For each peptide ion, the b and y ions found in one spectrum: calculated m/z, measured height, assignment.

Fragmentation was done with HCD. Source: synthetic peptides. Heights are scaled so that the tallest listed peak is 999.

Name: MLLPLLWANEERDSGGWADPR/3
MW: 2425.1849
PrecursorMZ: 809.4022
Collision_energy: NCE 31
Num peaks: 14
175.119 50 y1
245.132 250 b2
272.172 999 y2
358.216 40 b3
455.269 10 b4
568.353 10 b5
744.827 10 y13²⁺
780.345 30 y14²⁺
845.390 20 y8
873.385 50 y15²⁺
929.927 40 y16²⁺
986.469 20 y17²⁺
1034.995 150 y18²⁺
1091.537 30 y19²⁺

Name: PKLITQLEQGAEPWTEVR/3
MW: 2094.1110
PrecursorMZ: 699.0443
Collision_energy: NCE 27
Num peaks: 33
175.119 30 y1
226.155 60 b2
274.187 70 y2
339.239 40 b3
345.682 20 y5²⁺
394.208 549 y6²⁺
397.760 20 b7²⁺
403.230 50 y3
452.323 90 b4
458.730 20 y7²⁺
462.282 40 b8²⁺
504.278 130 y4
526.311 60 b9²⁺
553.371 30 b5
554.822 50 b10²⁺
586.788 20 y10²⁺
590.340 50 b11²⁺
654.862 150 b12²⁺
681.429 80 b6
690.357 120 y5
703.388 20 b13²⁺
787.410 999 y6
794.513 70 b7
916.452 180 y7
923.556 110 b8
987.489 70 y8
1044.511 190 y9
1051.615 50 b9
1108.636 30 b10
1172.569 80 y10
1179.673 50 b11
1301.612 20 y11
1308.716 120 b12

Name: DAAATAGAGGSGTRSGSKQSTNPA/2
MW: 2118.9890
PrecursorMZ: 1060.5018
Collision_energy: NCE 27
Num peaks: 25
187.071 30 b2
187.108 110 y2
258.108 110 b3
301.151 70 y3
329.146 90 b4
430.193 90 b5
501.230 50 b6
558.252 60 b7
617.289 40 y6
629.289 50 b8
746.361 80 y16²⁺
781.880 40 y17²⁺
810.390 80 y18²⁺
816.390 130 b19²⁺
845.909 70 y19²⁺
859.906 40 b20²⁺
896.433 110 y20²⁺
910.430 80 b21²⁺
931.951 110 y21²⁺
967.452 999 b22²⁺
976.469 50 y10
1002.988 230 y23²⁺
1015.978 60 b23²⁺
1144.534 30 b14
1290.640 30 y13

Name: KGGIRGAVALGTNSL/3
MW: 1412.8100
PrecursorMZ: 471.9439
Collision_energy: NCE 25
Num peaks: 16
132.102 380 y1
219.134 390 y2
333.177 40 y3
356.229 20 b4
370.232 30 b8²⁺
405.751 150 b9²⁺
462.293 340 b10²⁺
490.804 350 b11²⁺
541.327 549 b12²⁺
598.349 999 b13²⁺
641.865 769 b14²⁺
739.457 20 b8
810.494 40 b9
923.578 30 b10
980.600 10 b11
1081.648 10 b12

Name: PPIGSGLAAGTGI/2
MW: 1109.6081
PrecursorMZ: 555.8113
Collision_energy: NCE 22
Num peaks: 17
132.102 247 y1
189.123 999 y2
290.171 225 y3
308.197 67 b3
347.193 191 y4
365.218 34 b4
418.230 202 y5
452.250 22 b5
489.267 90 y6
622.356 157 b7
693.393 471 b8
746.404 34 y9
764.430 573 b9
803.426 45 y10
821.452 314 b10
922.499 662 b11
979.521 393 b12

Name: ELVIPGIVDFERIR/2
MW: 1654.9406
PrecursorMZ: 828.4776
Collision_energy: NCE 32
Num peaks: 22
175.119 90 y1
243.134 689 b2
288.203 30 y2
342.202 659 b3
444.304 80 y3
455.286 50 b4
467.759 20 y7²⁺
524.301 20 y8²⁺
552.812 10 y9²⁺
601.338 999 y10²⁺
609.361 10 b6
657.880 280 y11²⁺
707.414 90 y12²⁺
720.415 300 y5
763.956 130 y13²⁺
835.442 50 y6
934.510 60 y7
1104.616 70 y9
1201.669 839 y10
1314.753 50 y11
1368.752 20 b12
1481.836 20 b13

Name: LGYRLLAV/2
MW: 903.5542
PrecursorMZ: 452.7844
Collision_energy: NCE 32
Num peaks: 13
118.086 430 y1
171.113 100 b2
189.123 350 y2
245.642 10 b4²⁺
302.184 30 b5²⁺
358.726 20 b6²⁺
490.277 250 b4
571.393 50 y5
603.361 370 b5
716.445 579 b6
734.456 280 y6
787.482 559 b7
791.477 999 y7

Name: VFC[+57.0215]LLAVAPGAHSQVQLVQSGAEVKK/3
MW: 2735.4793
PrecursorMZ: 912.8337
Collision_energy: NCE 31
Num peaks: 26
147.113 110 y1
247.144 160 b2
275.208 180 y2
374.276 80 y3
407.175 559 b3
520.259 150 b4
631.377 90 y6
633.343 70 b5
704.380 120 b6
718.409 110 y7
819.452 110 y15²⁺
846.468 80 y8
883.481 60 y17²⁺
932.008 999 y18²⁺
945.536 90 y9
967.526 509 y19²⁺
1017.061 260 y20²⁺
1052.579 430 y21²⁺
1053.562 230 b20²⁺
1109.121 220 y22²⁺
1165.663 110 y23²⁺
1186.679 100 y11
1285.747 70 y12
1413.806 60 y13
1500.838 120 y14
1637.897 50 y15

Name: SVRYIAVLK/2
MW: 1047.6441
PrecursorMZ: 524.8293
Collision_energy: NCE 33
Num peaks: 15
147.113 549 y1
187.108 50 b2
260.197 390 y2
310.182 10 b5²⁺
343.209 40 b3
345.700 40 b6²⁺
359.265 30 y3
395.235 10 b7²⁺
430.302 30 y4
506.272 30 b4
619.356 60 b5
690.393 619 b6
706.450 20 y6
789.462 999 b7
902.546 400 b8

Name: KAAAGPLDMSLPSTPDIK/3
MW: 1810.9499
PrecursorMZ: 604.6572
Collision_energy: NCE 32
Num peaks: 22
147.113 110 y1
248.648 20 b6²⁺
260.197 220 y2
271.176 20 b3
342.214 40 b4
362.703 30 b8²⁺
375.224 10 y3
379.208 290 y7²⁺
399.235 80 b5
471.739 40 b10²⁺
472.277 220 y4
496.288 20 b6
573.324 70 y5
609.372 90 b7
660.356 100 y6
724.399 250 b8
757.409 999 y7
855.439 70 b9
870.493 40 y8
942.471 230 b10
957.525 50 y9
1055.555 100 b11

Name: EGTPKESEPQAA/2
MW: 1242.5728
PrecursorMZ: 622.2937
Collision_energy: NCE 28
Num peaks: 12
161.092 480 y2
187.071 100 b2
288.119 180 b3
386.203 649 y4
478.222 110 b9²⁺
478.738 170 y9²⁺
542.251 450 b10²⁺
577.770 370 b11²⁺
858.384 999 b8
955.437 70 b9
956.468 370 y9
1083.495 290 b10

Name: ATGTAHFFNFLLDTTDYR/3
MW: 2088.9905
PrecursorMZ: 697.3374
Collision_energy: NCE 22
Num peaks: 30
173.092 43 b2
175.119 21 y1
338.182 183 y2
385.669 11 y6²⁺
442.211 64 y7²⁺
453.209 75 y3
474.222 64 b9²⁺
498.753 64 y8²⁺
539.257 193 b6
547.756 494 b10²⁺
554.257 204 y4
572.288 21 y9²⁺
604.298 419 b11²⁺
629.309 97 y10²⁺
655.305 311 y5
660.840 107 b12²⁺
686.326 32 b7
718.354 86 b13²⁺
768.878 64 b14²⁺
770.332 999 y6
833.394 32 b8
876.915 11 b16²⁺
883.416 935 y7
947.437 150 b9
959.460 97 y16²⁺
996.500 140 y8
1094.505 408 b10
1143.568 21 y9
1207.589 279 b11
1320.674 11 b12

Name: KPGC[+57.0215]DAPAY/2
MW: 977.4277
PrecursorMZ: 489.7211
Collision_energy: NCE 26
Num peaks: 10
182.081 999 y1
226.155 40 b2
253.118 30 y2
315.139 70 b6²⁺
350.171 260 y3
363.666 280 b7²⁺
399.184 80 b8²⁺
558.234 20 b5
629.271 330 b6
797.361 549 b8